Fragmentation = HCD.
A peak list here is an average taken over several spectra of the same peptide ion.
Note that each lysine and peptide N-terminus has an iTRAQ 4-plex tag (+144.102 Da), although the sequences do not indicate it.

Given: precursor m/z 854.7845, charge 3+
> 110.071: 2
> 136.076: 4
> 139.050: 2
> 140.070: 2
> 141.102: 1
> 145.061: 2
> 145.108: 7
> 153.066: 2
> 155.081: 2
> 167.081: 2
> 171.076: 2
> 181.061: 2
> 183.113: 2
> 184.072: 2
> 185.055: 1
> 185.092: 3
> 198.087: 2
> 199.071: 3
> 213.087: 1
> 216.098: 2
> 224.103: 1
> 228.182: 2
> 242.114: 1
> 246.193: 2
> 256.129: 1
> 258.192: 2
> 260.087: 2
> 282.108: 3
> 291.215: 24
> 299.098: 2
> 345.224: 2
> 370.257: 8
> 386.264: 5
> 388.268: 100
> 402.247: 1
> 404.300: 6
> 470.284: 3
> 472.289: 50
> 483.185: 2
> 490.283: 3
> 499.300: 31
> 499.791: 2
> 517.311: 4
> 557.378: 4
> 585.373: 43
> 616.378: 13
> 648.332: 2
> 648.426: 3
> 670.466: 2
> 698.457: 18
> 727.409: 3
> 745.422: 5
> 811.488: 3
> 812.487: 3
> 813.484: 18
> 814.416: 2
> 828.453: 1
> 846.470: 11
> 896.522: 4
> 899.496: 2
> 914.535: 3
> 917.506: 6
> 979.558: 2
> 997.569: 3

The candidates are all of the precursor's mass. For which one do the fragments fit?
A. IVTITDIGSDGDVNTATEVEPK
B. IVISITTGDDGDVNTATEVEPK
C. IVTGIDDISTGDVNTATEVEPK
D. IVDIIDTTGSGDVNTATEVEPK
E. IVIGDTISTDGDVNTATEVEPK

D
For the b and y ions, the match counts are 8 for A, 10 for B, 8 for C, 13 for D and 8 for E.

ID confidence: 99%
Interpreted peaks:
  145.061 internal GS
  145.108 intact tag
  198.087 internal NT-H2O
  216.098 internal NT
  258.192 b1
  260.087 internal SGD
  291.215 y1
  370.257 y2-H2O
  388.268 y2
  472.289 b3
  499.300 y3-H2O
  517.311 y3
  557.378 a4
  585.373 b4
  616.378 y4
  670.466 a5
  698.457 b5
  727.409 y5-H2O
  745.422 y5
  813.484 b6
  828.453 y6-H2O
  846.470 y6
  896.522 b7-H2O
  899.496 y7-H2O
  914.535 b7
  917.506 y7
  997.569 b8-H2O